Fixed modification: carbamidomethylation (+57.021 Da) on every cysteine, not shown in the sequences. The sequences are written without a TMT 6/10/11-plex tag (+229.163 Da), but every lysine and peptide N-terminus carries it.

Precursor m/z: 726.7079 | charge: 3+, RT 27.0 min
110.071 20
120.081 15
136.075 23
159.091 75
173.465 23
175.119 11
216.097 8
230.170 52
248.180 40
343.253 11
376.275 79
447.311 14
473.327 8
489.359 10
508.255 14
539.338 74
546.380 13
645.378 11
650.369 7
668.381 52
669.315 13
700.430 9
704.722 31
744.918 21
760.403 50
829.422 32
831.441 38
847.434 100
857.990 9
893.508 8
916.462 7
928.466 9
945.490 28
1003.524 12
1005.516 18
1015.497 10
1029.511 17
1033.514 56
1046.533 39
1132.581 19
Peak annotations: y1+ at 376.275, y2+ at 539.338, y3+ at 668.381, y4+ at 831.441, y5+ at 945.490, y6+ at 1046.533, b1+ at 343.253, b4+ at 645.378, b5+ at 760.403, b6+ at 847.434, b7+ at 1033.514, b8+ at 1132.581, y3-H2O+ at 650.369, y5-NH3+ at 928.466, y6-NH3+ at 1029.511, b6-H2O+ at 829.422, b7-H2O+ at 1015.497, a7+ at 1005.516, int TN at 216.097, imm(Y) at 136.075, imm(W) at 159.091, tag ion at 230.170
Top candidate: LSTNDSWVTNYEYK (very high)
Formula: C93[13C]8H150N20[15N]2O31
Calculated monoisotopic mass: 2177.1046 Da
Precursor mass error: -1.3 ppm
Matched intensity: 74%
Bonds covered: 11 of 13

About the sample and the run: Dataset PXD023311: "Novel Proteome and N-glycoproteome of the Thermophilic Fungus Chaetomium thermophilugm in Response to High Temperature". Sampled organism(s): Thermochaetoides thermophila. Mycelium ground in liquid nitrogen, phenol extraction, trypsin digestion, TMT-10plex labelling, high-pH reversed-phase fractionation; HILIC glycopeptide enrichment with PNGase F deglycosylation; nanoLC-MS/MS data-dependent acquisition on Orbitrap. Sample details: strain: CGMCC 3.17990; material: mycelium; medium: CCM medium; time: 3 days growth; temperature: 30, 50 and 55 °C mixed in one TMT set; fraction: 3. Digested with trypsin. Spectra from Q Exactive Plus, fragmentation method HCD.